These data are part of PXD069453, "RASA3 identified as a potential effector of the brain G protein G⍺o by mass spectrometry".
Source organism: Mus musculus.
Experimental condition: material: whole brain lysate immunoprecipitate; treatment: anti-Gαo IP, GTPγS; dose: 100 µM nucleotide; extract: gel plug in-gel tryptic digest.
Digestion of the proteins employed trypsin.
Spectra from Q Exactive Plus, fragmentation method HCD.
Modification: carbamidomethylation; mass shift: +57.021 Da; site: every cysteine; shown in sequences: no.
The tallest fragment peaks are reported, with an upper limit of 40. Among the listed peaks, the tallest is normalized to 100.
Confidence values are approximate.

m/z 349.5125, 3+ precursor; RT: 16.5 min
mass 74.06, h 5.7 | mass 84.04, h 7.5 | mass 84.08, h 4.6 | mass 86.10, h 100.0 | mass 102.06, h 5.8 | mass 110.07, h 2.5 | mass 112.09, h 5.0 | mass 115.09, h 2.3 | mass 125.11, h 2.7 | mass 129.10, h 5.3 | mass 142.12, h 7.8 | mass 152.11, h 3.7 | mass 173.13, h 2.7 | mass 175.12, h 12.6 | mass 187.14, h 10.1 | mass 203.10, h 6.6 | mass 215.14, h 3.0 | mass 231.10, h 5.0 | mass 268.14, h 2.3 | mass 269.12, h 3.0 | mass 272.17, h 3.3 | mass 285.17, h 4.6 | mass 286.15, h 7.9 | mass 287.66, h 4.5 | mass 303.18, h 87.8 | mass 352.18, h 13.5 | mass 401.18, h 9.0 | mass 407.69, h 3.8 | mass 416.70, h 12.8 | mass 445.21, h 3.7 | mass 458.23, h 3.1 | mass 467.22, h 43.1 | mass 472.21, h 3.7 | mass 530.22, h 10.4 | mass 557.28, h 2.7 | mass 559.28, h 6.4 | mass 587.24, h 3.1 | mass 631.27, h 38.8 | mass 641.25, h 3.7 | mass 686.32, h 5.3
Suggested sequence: LTEERDQR
Confidence in the match: firm, 99%
Competing matches: none
Calculated mass: 1045.5152 Da; Intensity explained: 78%; Backbone bonds with an ion: 6 of 7; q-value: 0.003; Protein: Unconventional myosin-XVIIIa (Myo18a, Q9JMH9); Species: Mus musculus; Observed mass: 1045.516 Da; Residues whose order the peaks leave open: R5-D6
Matched peaks: 74.06: Imm-T, 84.04: Imm-E-H2O, 86.10: Imm-L/I, 102.06: Imm-E, 112.09: Imm-R-NH3, 175.12: y_1, 187.14: a_2, 203.10: int(TE-CO), 215.14: b_2, 231.10: int(TE), 285.17: y_2-H2O, 286.15: y_2-NH3, 287.66: y_4++, 303.18: y_2, 352.18: y_5++, 401.18: y_3-NH3, 407.69: y_6-H2O++, 416.70: y_6++, 467.22: y_7++, 530.22: int(EERD), 557.28: y_4-NH3, 686.32: y_5-NH3